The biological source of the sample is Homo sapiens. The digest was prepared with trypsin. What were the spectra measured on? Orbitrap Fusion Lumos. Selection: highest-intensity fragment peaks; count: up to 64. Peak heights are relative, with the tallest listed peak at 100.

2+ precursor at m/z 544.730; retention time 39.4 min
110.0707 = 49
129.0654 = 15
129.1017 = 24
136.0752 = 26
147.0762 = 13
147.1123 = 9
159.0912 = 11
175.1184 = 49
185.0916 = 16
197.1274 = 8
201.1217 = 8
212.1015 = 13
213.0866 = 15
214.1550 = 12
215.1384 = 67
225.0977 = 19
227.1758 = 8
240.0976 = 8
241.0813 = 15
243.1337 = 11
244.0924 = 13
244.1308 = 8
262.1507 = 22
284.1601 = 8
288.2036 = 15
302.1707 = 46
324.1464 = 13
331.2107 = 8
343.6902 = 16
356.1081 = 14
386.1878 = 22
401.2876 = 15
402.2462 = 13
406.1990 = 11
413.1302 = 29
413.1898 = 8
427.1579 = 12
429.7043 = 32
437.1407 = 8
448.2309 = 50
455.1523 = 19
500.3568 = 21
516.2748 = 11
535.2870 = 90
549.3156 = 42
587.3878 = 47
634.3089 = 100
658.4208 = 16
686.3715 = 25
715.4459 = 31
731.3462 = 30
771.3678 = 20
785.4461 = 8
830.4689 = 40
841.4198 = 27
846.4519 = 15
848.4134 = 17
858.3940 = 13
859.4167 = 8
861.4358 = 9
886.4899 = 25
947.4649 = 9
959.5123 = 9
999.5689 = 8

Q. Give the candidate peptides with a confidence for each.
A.
* DDSHWWSR - almost certain, 99%

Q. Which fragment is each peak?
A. y4 = 634.31; y3 = 448.23; Imm-H = 110.07; y1 = 175.12; y6^2+ = 429.70; y5^2+ = 386.19; y2 = 262.15; y5 = 771.37; b4 = 455.15; y6 = 858.39; a4 = 427.16; Imm-W = 159.09; b4-H2O = 437.14

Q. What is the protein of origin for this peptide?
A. Mitochondrial inner membrane m-AAA protease component AFG3L2 (AFG3L2, Q9Y4W6), residues 123 to 130.